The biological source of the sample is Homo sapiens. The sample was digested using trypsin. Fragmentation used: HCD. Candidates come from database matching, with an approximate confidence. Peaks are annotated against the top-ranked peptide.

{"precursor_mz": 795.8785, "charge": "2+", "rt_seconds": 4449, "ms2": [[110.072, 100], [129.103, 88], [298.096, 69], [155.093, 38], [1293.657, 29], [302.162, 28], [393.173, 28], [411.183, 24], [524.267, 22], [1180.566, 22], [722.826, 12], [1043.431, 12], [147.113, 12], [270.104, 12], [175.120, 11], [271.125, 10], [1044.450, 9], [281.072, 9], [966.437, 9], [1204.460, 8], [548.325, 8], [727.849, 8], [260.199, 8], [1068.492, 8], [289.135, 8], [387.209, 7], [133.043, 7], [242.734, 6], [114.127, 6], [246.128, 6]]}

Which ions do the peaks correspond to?
y1 147.11, y2 260.20, y4 548.33, y7 966.44, y9 1180.57, y10 1293.66, b2 298.10, b3 411.18, b4 524.27, b6++ 393.17, b8 1043.43, b11++ 722.83, y1-H2O 129.10, a2 270.10, int C[+57.0215]K 289.14, int C[+57.0215]LL 387.21, imm(H) 110.07, imm(C(cam)) 133.04

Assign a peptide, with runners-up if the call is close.
* HC[+57.0215]LLTC[+57.0215]EEC[+57.0215]KIK [0.99]

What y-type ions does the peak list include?
y1, y2, y4, y7, y9 and y10.

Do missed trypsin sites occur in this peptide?
1 skipped, after K10.

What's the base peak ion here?
m/z 110.072: imm(H), the immonium ion of histidine.